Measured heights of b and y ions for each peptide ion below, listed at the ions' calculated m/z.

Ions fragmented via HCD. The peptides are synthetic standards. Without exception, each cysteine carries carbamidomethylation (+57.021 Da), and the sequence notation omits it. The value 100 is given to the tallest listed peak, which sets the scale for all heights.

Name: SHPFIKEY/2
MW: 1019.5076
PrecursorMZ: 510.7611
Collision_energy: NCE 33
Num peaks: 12
182.081 8 y1
225.098 100 b2
322.151 2 b3
398.716 4 y6++
420.224 1 b7++
439.219 20 y3
467.245 2 y7++
469.219 4 b4
552.303 6 y4
582.303 4 b5
699.371 2 y5
796.424 24 y6

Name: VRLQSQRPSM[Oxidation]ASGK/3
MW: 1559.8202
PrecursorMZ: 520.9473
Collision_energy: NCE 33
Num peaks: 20
147.113 48 y1
204.134 46 y2
256.177 7 b2
291.166 25 y3
347.165 7 y7++
362.203 9 y4
369.261 4 b3
434.759 43 b7++
497.319 11 b4
526.802 16 b9++
532.761 7 y10++
584.352 5 b5
596.791 5 y11++
600.319 27 b10++
635.838 29 b11++
653.333 30 y12++
679.354 70 b12++
693.324 23 y7
707.865 100 b13++
712.410 5 b6

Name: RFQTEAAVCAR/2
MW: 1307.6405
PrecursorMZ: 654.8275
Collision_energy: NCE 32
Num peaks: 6
175.119 100 y1
647.329 67 y6
662.326 33 b5
804.400 67 b7
903.468 67 b8
1152.547 67 y10

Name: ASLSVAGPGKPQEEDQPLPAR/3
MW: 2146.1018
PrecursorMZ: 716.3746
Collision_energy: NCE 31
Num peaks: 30
159.076 12 b2
175.119 6 y1
246.156 1 y2
272.160 8 b3
277.176 4 y5++
343.209 29 y3
359.193 18 b4
456.293 4 y4
458.261 6 b5
529.298 2 b6
553.346 44 y5
640.318 14 y11++
681.404 37 y6
704.365 12 y12++
732.876 4 y13++
733.860 2 b15++
781.402 50 y14++
796.431 9 y7
809.913 69 y15++
845.431 85 y16++
894.966 22 y17++
925.474 9 y8
938.482 34 y18++
995.024 2 y19++
1054.516 7 y9
1182.575 4 y10
1279.628 100 y11
1407.723 1 y12
1464.744 2 y13
1466.712 1 b15

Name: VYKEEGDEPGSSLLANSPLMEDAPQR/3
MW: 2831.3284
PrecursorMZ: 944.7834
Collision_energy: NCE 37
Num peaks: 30
175.119 16 y1
263.139 5 b2
391.234 2 b3
400.230 32 y3
471.267 100 y4
520.277 8 b4
524.235 2 b9++
528.761 5 y9++
586.294 23 y5
629.298 2 y11++
649.319 5 b5
706.341 2 b6
715.337 23 y6
821.368 5 b7
846.377 37 y7
950.410 11 b8
959.461 18 y8
1056.514 66 y9
1059.507 1 b20++
1104.484 1 b10
1143.546 20 y10
1181.541 1 b22++
1191.516 2 b11
1257.589 24 y11
1278.548 3 b12
1328.626 17 y12
1329.616 13 b25++
1391.633 3 b13
1441.710 7 y13
1554.794 1 y14

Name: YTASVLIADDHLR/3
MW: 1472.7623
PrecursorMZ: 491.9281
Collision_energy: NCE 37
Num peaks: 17
175.119 23 y1
213.135 1 y3++
265.118 13 b2
270.648 4 y4++
288.203 8 y2
328.162 3 y5++
363.680 7 y6++
420.222 5 y7++
425.262 66 y3
476.764 4 y8++
540.289 36 y4
655.316 29 y5
726.353 100 y6
839.437 71 y7
952.521 43 y8
1051.589 6 y9
1138.621 4 y10

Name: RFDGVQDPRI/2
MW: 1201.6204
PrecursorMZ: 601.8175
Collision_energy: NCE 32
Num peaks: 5
385.256 100 y3
419.204 10 b3
703.352 2 b6
784.431 2 y7
818.379 90 b7

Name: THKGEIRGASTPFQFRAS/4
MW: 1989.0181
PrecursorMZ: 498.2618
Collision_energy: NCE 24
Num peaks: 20
106.050 2 y1
239.114 4 b2
240.632 2 y4++
304.661 5 y5++
333.188 4 y3
380.204 3 b11+++
412.555 5 b12+++
426.722 13 y7++
461.577 2 b13+++
480.257 48 y4
504.264 3 b14+++
519.278 3 b10++
569.802 100 b11++
605.320 1 b16+++
608.315 57 y5
618.328 2 b12++
630.331 1 y17+++
691.862 16 b13++
755.383 6 y6
755.892 1 b14++

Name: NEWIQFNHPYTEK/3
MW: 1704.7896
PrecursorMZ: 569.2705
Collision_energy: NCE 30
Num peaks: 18
147.113 25 y1
244.093 61 b2
276.155 10 y2
377.203 13 y3
387.693 4 y6++
430.172 29 b3
444.714 5 y7++
518.248 28 y8++
540.266 9 y4
582.278 52 y9++
637.319 70 y5
638.820 100 y10++
731.859 60 y11++
774.378 14 y6
796.381 9 y12++
888.421 18 y7
1035.489 48 y8
1163.548 25 y9

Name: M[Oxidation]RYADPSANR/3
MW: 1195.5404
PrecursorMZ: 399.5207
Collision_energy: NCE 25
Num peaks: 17
175.119 7 y1
234.107 5 b3++
269.626 4 b4++
272.646 98 y5++
289.162 9 y2
304.144 4 b2
327.139 27 b5++
330.159 2 y6++
360.199 45 y3
375.666 4 b6++
447.231 72 y4
467.207 16 b3
525.260 2 y9++
538.244 28 b4
544.284 78 y5
653.271 100 b5
659.311 3 y6

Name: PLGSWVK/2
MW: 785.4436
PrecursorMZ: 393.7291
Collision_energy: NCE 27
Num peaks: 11
147.113 19 y1
211.144 16 b2
246.181 12 y2
268.166 4 b3
355.198 5 b4
432.261 4 y3
519.293 4 y4
541.277 9 b5
576.314 100 y5
640.345 3 b6
689.398 85 y6

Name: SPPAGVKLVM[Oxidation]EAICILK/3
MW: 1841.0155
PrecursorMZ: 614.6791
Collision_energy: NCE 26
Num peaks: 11
185.092 19 b2
282.145 2 b3
353.182 2 b4
533.312 1 y4
646.396 1 y5
717.433 1 y6
745.428 7 y13++
780.946 8 y14++
829.473 100 y15++
846.475 1 y7
993.511 1 y8

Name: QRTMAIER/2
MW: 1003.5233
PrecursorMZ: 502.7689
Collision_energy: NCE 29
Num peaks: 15
175.119 100 y1
285.167 13 b2
304.162 10 y2
386.215 2 b3
415.713 2 b7++
417.246 11 y3
438.740 13 y7++
488.283 23 y4
517.255 3 b4
588.292 23 b5
619.323 14 y5
701.376 35 b6
720.371 52 y6
830.419 69 b7
876.472 7 y7